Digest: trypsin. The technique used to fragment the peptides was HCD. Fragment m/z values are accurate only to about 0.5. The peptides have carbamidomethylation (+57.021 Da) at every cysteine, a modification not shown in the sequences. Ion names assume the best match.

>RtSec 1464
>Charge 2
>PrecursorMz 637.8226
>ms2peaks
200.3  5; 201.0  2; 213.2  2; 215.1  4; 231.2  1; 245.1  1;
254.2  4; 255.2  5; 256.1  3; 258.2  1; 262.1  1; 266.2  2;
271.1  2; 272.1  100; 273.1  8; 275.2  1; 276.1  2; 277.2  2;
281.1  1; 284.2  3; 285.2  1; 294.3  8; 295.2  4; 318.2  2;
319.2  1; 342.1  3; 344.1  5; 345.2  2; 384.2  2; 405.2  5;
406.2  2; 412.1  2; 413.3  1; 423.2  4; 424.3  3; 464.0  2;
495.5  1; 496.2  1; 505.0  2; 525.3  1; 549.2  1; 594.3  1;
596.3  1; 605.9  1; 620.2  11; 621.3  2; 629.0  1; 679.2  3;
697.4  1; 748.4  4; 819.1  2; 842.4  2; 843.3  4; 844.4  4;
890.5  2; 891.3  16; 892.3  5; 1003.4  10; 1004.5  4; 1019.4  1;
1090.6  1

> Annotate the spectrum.
254.2 y2-H2O, 255.2 y2-NH3, 256.1 b3, 272.1 y2, 679.2 y5, 891.3 y7, 892.3 y7 iso1, 1003.4 b9, 1004.5 b9 iso1

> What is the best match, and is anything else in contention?
LAAKPDEYDPR
Reliability: very strong, 98%

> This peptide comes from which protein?
Probable fructose-bisphosphate aldolase (fbaA, P13243), residues 248 to 258.

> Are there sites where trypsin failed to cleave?
Count: 0.

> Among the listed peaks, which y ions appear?
y2, y5 and y7.

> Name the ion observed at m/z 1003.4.
The m/z 1003.4 peak is b9, meaning the first 9 residues (LAAKPDEYD), charge 1+.